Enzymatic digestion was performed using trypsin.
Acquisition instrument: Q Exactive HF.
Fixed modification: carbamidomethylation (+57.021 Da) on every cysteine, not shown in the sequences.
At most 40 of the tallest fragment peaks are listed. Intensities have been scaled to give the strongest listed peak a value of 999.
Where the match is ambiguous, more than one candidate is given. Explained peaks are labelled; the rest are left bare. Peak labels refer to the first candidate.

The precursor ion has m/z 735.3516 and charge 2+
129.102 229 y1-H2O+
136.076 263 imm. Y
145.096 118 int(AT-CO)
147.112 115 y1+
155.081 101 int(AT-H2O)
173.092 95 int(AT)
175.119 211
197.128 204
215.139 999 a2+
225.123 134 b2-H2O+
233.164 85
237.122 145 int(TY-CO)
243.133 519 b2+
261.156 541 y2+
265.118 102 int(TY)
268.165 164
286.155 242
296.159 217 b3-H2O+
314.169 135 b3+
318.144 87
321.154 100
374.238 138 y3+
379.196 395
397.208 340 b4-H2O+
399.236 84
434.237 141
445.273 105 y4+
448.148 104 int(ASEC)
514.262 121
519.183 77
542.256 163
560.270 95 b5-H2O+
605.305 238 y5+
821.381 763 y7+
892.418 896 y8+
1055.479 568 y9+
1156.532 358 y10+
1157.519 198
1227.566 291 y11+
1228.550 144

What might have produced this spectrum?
{"ELATYASECAINK": "secure"}

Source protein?
Acyl-CoA dehydrogenase (BATR1942_02810, A0ABM5LUK9), residues 342 to 354.

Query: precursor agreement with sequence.
Calculation gives m/z 735.3507, hence an error of +1.3 ppm.

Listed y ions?
y1, y2, y3, y4, y5, y7, y8, y9, y10 and y11.